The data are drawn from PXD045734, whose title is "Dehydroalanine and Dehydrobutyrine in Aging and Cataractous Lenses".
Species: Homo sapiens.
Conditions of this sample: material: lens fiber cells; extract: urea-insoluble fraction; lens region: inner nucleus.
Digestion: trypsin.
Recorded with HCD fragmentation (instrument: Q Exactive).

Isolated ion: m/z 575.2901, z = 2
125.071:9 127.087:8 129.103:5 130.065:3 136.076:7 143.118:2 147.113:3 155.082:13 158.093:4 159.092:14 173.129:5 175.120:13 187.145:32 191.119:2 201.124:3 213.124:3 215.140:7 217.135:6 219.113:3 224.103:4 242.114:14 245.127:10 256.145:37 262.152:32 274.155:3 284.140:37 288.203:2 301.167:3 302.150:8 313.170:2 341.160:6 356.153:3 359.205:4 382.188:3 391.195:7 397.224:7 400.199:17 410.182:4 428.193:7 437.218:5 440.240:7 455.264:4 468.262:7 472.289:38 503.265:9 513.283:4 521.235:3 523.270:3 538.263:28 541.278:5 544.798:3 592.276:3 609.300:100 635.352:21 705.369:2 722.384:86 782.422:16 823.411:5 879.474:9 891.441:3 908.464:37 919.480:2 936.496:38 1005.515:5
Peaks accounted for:
mz,ion
175.120,y1 +R
262.152,y2 +S
391.195,y3 +E
538.263,y4 +F
609.300,y5 +A
722.384,y6 +L
908.464,y7 +W
1005.515,y8 +P
503.265,y8 2+
242.114,b3 +SGP
428.193,b4 +W
541.278,b5 +L
158.093,y1-NH3
245.127,y2-NH3
521.235,y4-NH3
592.276,y5-NH3
891.441,y7-NH3
224.103,b3-H2O
410.182,b4-H2O
523.270,b5-H2O
400.199,a4
513.283,a5
127.087,internal GP-CO
155.082,internal GP
191.119,internal AF-CO
219.113,internal AF
256.145,internal PW-CO
284.140,internal PW
341.160,internal GPW
397.224,internal PWL
468.262,internal PWLA
159.092,imm. W
Rank 1: SGPWLAFESR (confidence 0.99)
PTMs: none | Monoisotopic mass: 1148.5615 Da | Mass error: +3.6 ppm | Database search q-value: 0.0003 | Observed mass: 1148.566 Da | Order not shown by the fragments: S1-G2